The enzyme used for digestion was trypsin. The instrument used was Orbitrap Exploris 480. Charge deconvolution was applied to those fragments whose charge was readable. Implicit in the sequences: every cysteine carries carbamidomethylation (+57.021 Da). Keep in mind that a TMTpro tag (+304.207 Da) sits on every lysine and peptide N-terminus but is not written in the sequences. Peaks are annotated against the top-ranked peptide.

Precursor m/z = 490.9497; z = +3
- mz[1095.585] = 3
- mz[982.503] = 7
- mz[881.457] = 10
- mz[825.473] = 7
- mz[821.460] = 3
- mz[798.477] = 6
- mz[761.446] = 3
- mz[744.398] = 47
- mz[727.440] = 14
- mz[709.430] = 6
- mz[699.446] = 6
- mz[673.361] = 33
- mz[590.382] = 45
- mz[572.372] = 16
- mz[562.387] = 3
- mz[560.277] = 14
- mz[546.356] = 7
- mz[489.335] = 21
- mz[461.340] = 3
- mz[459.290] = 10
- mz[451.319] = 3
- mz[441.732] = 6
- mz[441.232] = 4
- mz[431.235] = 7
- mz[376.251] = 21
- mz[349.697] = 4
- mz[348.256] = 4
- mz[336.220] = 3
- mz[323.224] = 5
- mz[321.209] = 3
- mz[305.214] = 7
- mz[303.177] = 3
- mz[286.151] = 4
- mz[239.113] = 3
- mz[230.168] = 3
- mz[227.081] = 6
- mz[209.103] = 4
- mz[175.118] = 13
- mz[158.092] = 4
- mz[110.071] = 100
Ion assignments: 110.07 = imm H, 744.40 = y6, 590.38 = b3, 673.36 = y5, 376.25 = b1, 489.34 = b2, 572.37 = b3-H2O, 727.44 = b4, 560.28 = y4, 175.12 = y1, 881.46 = y7, 982.50 = y8, 431.24 = y3, 305.21 = tag ion, 699.45 = a4, 798.48 = b5, 709.43 = b4-H2O, 209.10 = internal-HA, 158.09 = y1-NH3, 348.26 = a1, 441.23 = y7(2+), 286.15 = y2-NH3, 303.18 = y2, 239.11 = internal-TH, 562.39 = a3, 461.34 = a2, 1095.59 = y9
Top candidate: ALTHALEQQR
Match probability: 0.99
Could also be: none close
PTMs: only the fixed ones
Monoisotopic mass: 1469.8275 Da
Intensity explained: 87%
Precursor neutral mass: 1469.827 Da
Residues the ladder does not order: none